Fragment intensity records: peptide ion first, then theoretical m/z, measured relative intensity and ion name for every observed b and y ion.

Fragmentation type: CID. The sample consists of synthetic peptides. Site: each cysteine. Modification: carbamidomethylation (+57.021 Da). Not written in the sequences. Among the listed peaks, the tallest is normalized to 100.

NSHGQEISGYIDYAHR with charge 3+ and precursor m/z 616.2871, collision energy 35
<pre>
{175.119, 2%} y(1)
{192.111, 1%} y(3)(2+)
{202.082, 1%} b(2)
{273.643, 12%} y(4)(2+)
{312.178, 10%} y(2)
{327.136, 1%} b(6)(2+)
{331.156, 6%} y(5)(2+)
{339.141, 3%} b(3)
{383.215, 20%} y(3)
{387.698, 13%} y(6)(2+)
{396.163, 1%} b(4)
{427.194, 2%} b(8)(2+)
{455.704, 5%} b(9)(2+)
{469.230, 12%} y(7)(2+)
{497.741, 19%} y(8)(2+)
{524.221, 4%} b(5)
{537.236, 22%} b(10)(2+)
{541.257, 25%} y(9)(2+)
{546.278, 32%} y(4)
{593.778, 11%} b(11)(2+)
{597.799, 12%} y(10)(2+)
{651.291, 8%} b(12)(2+)
{653.264, 19%} b(6)
{661.305, 100%} y(5)
{662.320, 39%} y(11)(2+)
{726.349, 5%} y(12)(2+)
{732.823, 3%} b(13)(2+)
{754.860, 61%} y(13)(2+)
{766.348, 18%} b(7)
{768.342, 4%} b(14)(2+)
{774.389, 47%} y(6)
{823.390, 30%} y(14)(2+)
{836.871, 10%} b(15)(2+)
{853.380, 8%} b(8)
{866.906, 1%} y(15)(2+)
{910.401, 19%} b(9)
{937.453, 8%} y(7)
{994.474, 13%} y(8)
{1073.465, 22%} b(10)
{1081.506, 16%} y(9)
{1186.549, 3%} b(11)
{1194.590, 1%} y(10)
{1301.576, 4%} b(12)
{1323.633, 1%} y(11)
{1451.691, 1%} y(12)
{1464.639, 1%} b(13)
{1535.676, 1%} b(14)
</pre>

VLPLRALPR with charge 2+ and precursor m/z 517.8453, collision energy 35
<pre>
{175.119, 9%} y(1)
{213.160, 8%} b(2)
{272.172, 15%} y(2)
{290.202, 1%} b(5)(2+)
{306.701, 2%} y(5)(2+)
{310.213, 3%} b(3)
{363.243, 1%} y(6)(2+)
{382.263, 9%} b(7)(2+)
{385.256, 4%} y(3)
{411.769, 100%} y(7)(2+)
{423.297, 1%} b(4)
{456.293, 22%} y(4)
{468.311, 15%} y(8)(2+)
{579.398, 9%} b(5)
{612.394, 1%} y(5)
{650.435, 5%} b(6)
{725.478, 1%} y(6)
{763.519, 29%} b(7)
{822.531, 22%} y(7)
{860.572, 13%} b(8)
{935.615, 1%} y(8)
</pre>

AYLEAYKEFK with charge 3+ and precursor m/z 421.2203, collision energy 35
<pre>
{147.113, 1%} y(1)
{212.116, 1%} y(3)(2+)
{235.108, 9%} b(2)
{276.163, 1%} y(4)(2+)
{294.181, 3%} y(2)
{348.192, 1%} b(3)
{357.695, 1%} y(5)(2+)
{393.213, 1%} y(6)(2+)
{457.735, 2%} y(7)(2+)
{477.234, 1%} b(4)
{484.740, 1%} b(8)(2+)
{514.277, 100%} y(8)(2+)
{548.271, 1%} b(5)
{551.319, 1%} y(4)
{558.274, 1%} b(9)(2+)
{595.808, 13%} y(9)(2+)
{711.335, 1%} b(6)
{714.382, 1%} y(5)
{785.419, 1%} y(6)
{839.430, 1%} b(7)
{914.462, 1%} y(7)
{968.472, 1%} b(8)
</pre>

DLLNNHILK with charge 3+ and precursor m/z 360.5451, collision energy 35
<pre>
{130.602, 1%} y(2)(2+)
{147.113, 2%} y(1)
{187.144, 1%} y(3)(2+)
{229.118, 65%} b(2)
{255.674, 1%} y(4)(2+)
{260.197, 2%} y(2)
{312.695, 8%} y(5)(2+)
{342.202, 6%} b(3)
{354.177, 1%} b(6)(2+)
{369.716, 100%} y(6)(2+)
{373.281, 1%} y(3)
{456.245, 1%} b(4)
{467.261, 1%} b(8)(2+)
{482.801, 2%} y(8)(2+)
{510.340, 2%} y(4)
{570.288, 1%} b(5)
{624.383, 2%} y(5)
{707.347, 1%} b(6)
{738.426, 1%} y(6)
{820.431, 1%} b(7)
</pre>

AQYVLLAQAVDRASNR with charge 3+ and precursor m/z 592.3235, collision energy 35
<pre>
{175.119, 1%} y(1)
{200.103, 25%} b(2)
{224.119, 1%} y(4)(2+)
{289.162, 1%} y(2)
{302.170, 2%} y(5)(2+)
{359.683, 6%} y(6)(2+)
{363.166, 21%} b(3)
{376.194, 5%} y(3)
{409.217, 9%} y(7)(2+)
{444.736, 5%} y(8)(2+)
{447.231, 5%} y(4)
{462.235, 17%} b(4)
{508.765, 13%} y(9)(2+)
{544.284, 51%} y(10)(2+)
{575.319, 35%} b(5)
{600.826, 45%} y(11)(2+)
{603.332, 4%} y(5)
{657.368, 78%} y(12)(2+)
{664.870, 7%} b(12)(2+)
{688.403, 13%} b(6)
{700.388, 3%} b(13)(2+)
{706.902, 100%} y(13)(2+)
{759.440, 6%} b(7)
{800.926, 2%} b(15)(2+)
{817.427, 1%} y(7)
{852.463, 1%} y(15)(2+)
{887.499, 3%} b(8)
{888.465, 2%} y(8)
{958.536, 3%} b(9)
{1016.523, 1%} y(9)
{1057.604, 2%} b(10)
{1087.560, 1%} y(10)
{1172.631, 1%} b(11)
</pre>

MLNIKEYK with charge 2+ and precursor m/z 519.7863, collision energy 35
<pre>
{147.113, 1%} y(1)
{245.132, 13%} b(2)
{310.176, 100%} y(2)
{359.175, 14%} b(3)
{365.202, 1%} b(6)(2+)
{397.724, 25%} y(6)(2+)
{439.219, 9%} y(3)
{446.733, 1%} b(7)(2+)
{454.266, 20%} y(7)(2+)
{472.259, 10%} b(4)
{567.314, 18%} y(4)
{600.354, 6%} b(5)
{680.398, 16%} y(5)
{729.396, 97%} b(6)
{794.441, 76%} y(6)
{892.460, 9%} b(7)
{907.525, 12%} y(7)
</pre>

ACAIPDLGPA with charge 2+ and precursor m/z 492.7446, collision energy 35
<pre>
{187.108, 2%} y(2)
{232.075, 1%} b(2)
{244.129, 4%} y(3)
{303.112, 7%} b(3)
{357.213, 2%} y(4)
{416.196, 83%} b(4)
{472.240, 2%} y(5)
{513.249, 2%} b(5)
{569.293, 100%} y(6)
{628.276, 3%} b(6)
{682.377, 2%} y(7)
{741.360, 5%} b(7)
{753.414, 1%} y(8)
{798.381, 5%} b(8)
{895.434, 1%} b(9)
{913.445, 1%} y(9)
</pre>

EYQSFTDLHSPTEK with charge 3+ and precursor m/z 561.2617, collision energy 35
<pre>
{189.105, 1%} y(3)(2+)
{237.632, 1%} y(4)(2+)
{276.155, 1%} y(2)
{281.148, 1%} y(5)(2+)
{293.113, 1%} b(2)
{349.677, 1%} y(6)(2+)
{377.203, 1%} y(3)
{406.219, 4%} y(7)(2+)
{421.172, 1%} b(3)
{463.733, 24%} y(8)(2+)
{474.256, 1%} y(4)
{508.204, 1%} b(4)
{514.256, 47%} y(9)(2+)
{561.249, 1%} b(9)(2+)
{561.288, 1%} y(5)
{587.791, 23%} y(10)(2+)
{604.765, 1%} b(10)(2+)
{631.307, 100%} y(11)(2+)
{655.272, 1%} b(5)
{695.336, 11%} y(12)(2+)
{698.347, 1%} y(6)
{703.815, 1%} b(12)(2+)
{756.320, 1%} b(6)
{776.868, 1%} y(13)(2+)
{811.431, 1%} y(7)
{871.347, 1%} b(7)
{926.458, 1%} y(8)
{1027.505, 1%} y(9)
{1121.490, 1%} b(9)
</pre>

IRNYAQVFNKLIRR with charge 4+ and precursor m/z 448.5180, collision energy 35
<pre>
{135.600, 1%} b(2)(2+)
{166.114, 1%} y(2)(2+)
{175.119, 4%} y(1)
{186.468, 1%} y(4)(3+)
{192.621, 1%} b(3)(2+)
{222.656, 1%} y(3)(2+)
{229.166, 1%} y(5)(3+)
{267.180, 1%} y(6)(3+)
{270.192, 2%} b(2)
{279.198, 2%} y(4)(2+)
{331.220, 1%} y(2)
{343.245, 4%} y(5)(2+)
{384.235, 10%} b(3)
{412.228, 1%} b(10)(3+)
{415.591, 6%} y(10)(3+)
{423.235, 4%} b(7)(2+)
{444.304, 1%} y(3)
{449.923, 1%} b(11)(3+)
{487.617, 1%} b(12)(3+)
{496.769, 1%} b(8)(2+)
{507.960, 2%} y(12)(3+)
{547.299, 28%} b(4)
{557.388, 3%} y(4)
{559.994, 9%} y(13)(3+)
{587.364, 100%} y(9)(2+)
{617.838, 1%} b(10)(2+)
{618.336, 25%} b(5)
{622.883, 7%} y(10)(2+)
{674.380, 1%} b(11)(2+)
{685.483, 1%} y(5)
{704.415, 1%} y(11)(2+)
{746.394, 18%} b(6)
{761.436, 1%} y(12)(2+)
{799.526, 1%} y(6)
{839.487, 1%} y(13)(2+)
{845.463, 2%} b(7)
{946.594, 1%} y(7)
{992.531, 1%} b(8)
{1106.574, 1%} b(9)
{1234.669, 1%} b(10)
</pre>

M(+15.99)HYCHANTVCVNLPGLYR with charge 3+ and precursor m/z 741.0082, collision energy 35
<pre>
{226.137, 2%} y(3)(2+)
{285.102, 5%} b(2)
{303.174, 6%} y(5)(2+)
{338.182, 5%} y(2)
{373.131, 8%} b(5)(2+)
{408.649, 7%} b(6)(2+)
{416.737, 3%} y(7)(2+)
{448.165, 3%} b(3)
{451.266, 3%} y(3)
{466.272, 11%} y(8)(2+)
{508.288, 11%} y(4)
{516.195, 32%} b(8)(2+)
{546.287, 15%} y(9)(2+)
{565.729, 38%} b(9)(2+)
{595.821, 8%} y(10)(2+)
{605.341, 100%} y(5)
{608.196, 8%} b(4)
{645.744, 34%} b(10)(2+)
{695.279, 33%} b(11)(2+)
{703.366, 7%} y(12)(2+)
{718.425, 57%} y(6)
{752.300, 28%} b(12)(2+)
{807.414, 7%} y(14)(2+)
{808.842, 91%} b(13)(2+)
{816.292, 11%} b(6)
{832.468, 49%} y(7)
{857.368, 3%} b(14)(2+)
{887.430, 5%} y(15)(2+)
{930.335, 9%} b(7)
{931.536, 23%} y(8)
{942.421, 6%} b(16)(2+)
{1023.953, 13%} b(17)(2+)
{1031.382, 3%} b(8)
{1091.567, 59%} y(9)
{1130.451, 17%} b(9)
{1190.635, 9%} y(10)
{1291.683, 3%} y(11)
{1389.550, 1%} b(11)
{1405.726, 1%} y(12)
</pre>

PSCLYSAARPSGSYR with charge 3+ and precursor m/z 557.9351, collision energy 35
<pre>
{175.119, 1%} y(1)
{185.092, 3%} b(2)
{213.111, 1%} y(3)(2+)
{241.622, 1%} y(4)(2+)
{333.664, 1%} y(6)(2+)
{338.182, 1%} y(2)
{345.123, 6%} b(3)
{411.714, 2%} y(7)(2+)
{425.214, 1%} y(3)
{447.233, 3%} y(8)(2+)
{458.207, 5%} b(4)
{482.752, 7%} y(9)(2+)
{503.742, 7%} b(9)(2+)
{526.268, 26%} y(10)(2+)
{552.269, 8%} b(10)(2+)
{569.268, 1%} y(5)
{595.785, 1%} b(11)(2+)
{607.799, 38%} y(11)(2+)
{621.270, 3%} b(5)
{624.296, 1%} b(12)(2+)
{664.341, 43%} y(12)(2+)
{666.321, 8%} y(6)
{667.812, 2%} b(13)(2+)
{708.302, 1%} b(6)
{744.357, 100%} y(13)(2+)
{749.343, 1%} b(14)(2+)
{779.339, 6%} b(7)
{787.873, 87%} y(14)(2+)
{822.422, 1%} y(7)
{850.376, 1%} b(8)
{893.459, 1%} y(8)
{964.496, 1%} y(9)
{1006.477, 1%} b(9)
</pre>

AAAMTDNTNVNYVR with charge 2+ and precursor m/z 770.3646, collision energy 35
<pre>
{214.119, 1%} b(3)
{274.187, 16%} y(2)
{345.159, 7%} b(4)
{433.230, 1%} y(7)(2+)
{437.251, 27%} y(3)
{446.207, 9%} b(5)
{490.251, 1%} y(8)(2+)
{551.294, 100%} y(4)
{561.234, 12%} b(6)
{598.289, 5%} y(10)(2+)
{650.362, 23%} y(5)
{663.809, 38%} y(11)(2+)
{675.277, 8%} b(7)
{699.328, 37%} y(12)(2+)
{734.846, 2%} y(13)(2+)
{764.405, 20%} y(6)
{776.324, 3%} b(8)
{865.453, 27%} y(7)
{890.367, 7%} b(9)
{979.496, 31%} y(8)
{989.436, 44%} b(10)
{1094.522, 48%} y(9)
{1103.479, 12%} b(11)
{1195.570, 65%} y(10)
{1266.542, 15%} b(12)
{1326.611, 6%} y(11)
{1365.610, 16%} b(13)
{1397.648, 2%} y(12)
{1468.685, 1%} y(13)
</pre>

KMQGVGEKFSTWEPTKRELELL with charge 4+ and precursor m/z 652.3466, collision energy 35
<pre>
{223.115, 1%} b(4)(2+)
{245.186, 8%} y(2)
{260.143, 6%} b(2)
{301.160, 1%} b(6)(2+)
{334.538, 1%} y(8)(3+)
{335.844, 1%} b(9)(3+)
{364.855, 1%} b(10)(3+)
{374.229, 1%} y(3)
{388.201, 5%} b(3)
{398.538, 3%} b(11)(3+)
{409.903, 2%} y(10)(3+)
{445.223, 3%} b(4)
{450.779, 4%} y(7)(2+)
{460.564, 3%} b(12)(3+)
{471.929, 5%} y(11)(3+)
{487.313, 4%} y(4)
{501.303, 3%} y(8)(2+)
{503.263, 15%} b(9)(2+)
{503.578, 15%} b(13)(3+)
{505.612, 3%} y(12)(3+)
{535.929, 4%} b(14)(3+)
{544.291, 18%} b(5)
{549.830, 61%} y(9)(2+)
{569.612, 4%} b(15)(3+)
{597.303, 17%} b(11)(2+)
{601.313, 8%} b(6)
{614.351, 20%} y(10)(2+)
{616.355, 13%} y(5)
{626.344, 17%} y(15)(3+)
{664.344, 3%} b(17)(3+)
{669.358, 3%} y(16)(3+)
{688.365, 10%} y(17)(3+)
{690.342, 26%} b(12)(2+)
{707.358, 22%} b(18)(3+)
{707.390, 22%} y(11)(2+)
{730.355, 25%} b(7)
{740.395, 31%} y(19)(3+)
{754.864, 51%} b(13)(2+)
{757.914, 18%} y(12)(2+)
{772.456, 11%} y(6)
{783.081, 90%} y(20)(3+)
{788.067, 26%} b(20)(3+)
{801.430, 81%} y(13)(2+)
{803.390, 6%} b(14)(2+)
{825.762, 100%} b(21)(3+)
{858.450, 24%} b(8)
{874.965, 99%} y(14)(2+)
{900.551, 6%} y(7)
{917.961, 3%} b(16)(2+)
{939.012, 5%} y(15)(2+)
{1001.599, 3%} y(8)
{1003.533, 3%} y(16)(2+)
{1005.519, 3%} b(9)
{1032.044, 11%} y(17)(2+)
{1060.533, 3%} b(18)(2+)
{1081.578, 3%} y(18)(2+)
{1092.551, 2%} b(10)
{1098.652, 17%} y(9)
{1110.089, 7%} y(19)(2+)
{1117.075, 1%} b(19)(2+)
{1174.118, 5%} y(20)(2+)
{1193.598, 1%} b(11)
{1227.694, 2%} y(10)
{1239.639, 1%} y(21)(2+)
{1379.678, 1%} b(12)
{1413.774, 1%} y(11)
{1508.720, 1%} b(13)
</pre>

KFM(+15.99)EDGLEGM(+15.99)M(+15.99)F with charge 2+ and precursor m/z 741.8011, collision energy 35
<pre>
{276.171, 3%} b(2)
{313.122, 29%} y(2)
{419.194, 3%} b(7)(2+)
{423.206, 8%} b(3)
{460.157, 7%} y(3)
{483.715, 1%} b(8)(2+)
{512.226, 1%} b(9)(2+)
{517.179, 50%} y(4)
{552.249, 10%} b(4)
{585.744, 11%} b(10)(2+)
{646.221, 28%} y(5)
{659.262, 68%} b(11)(2+)
{667.276, 28%} b(5)
{724.297, 26%} b(6)
{759.305, 5%} y(6)
{816.327, 21%} y(7)
{837.381, 55%} b(7)
{931.354, 11%} y(8)
{966.424, 100%} b(8)
{1023.445, 8%} b(9)
{1060.396, 14%} y(9)
{1170.481, 32%} b(10)
{1207.432, 6%} y(10)
{1317.516, 1%} b(11)
{1354.500, 1%} y(11)
</pre>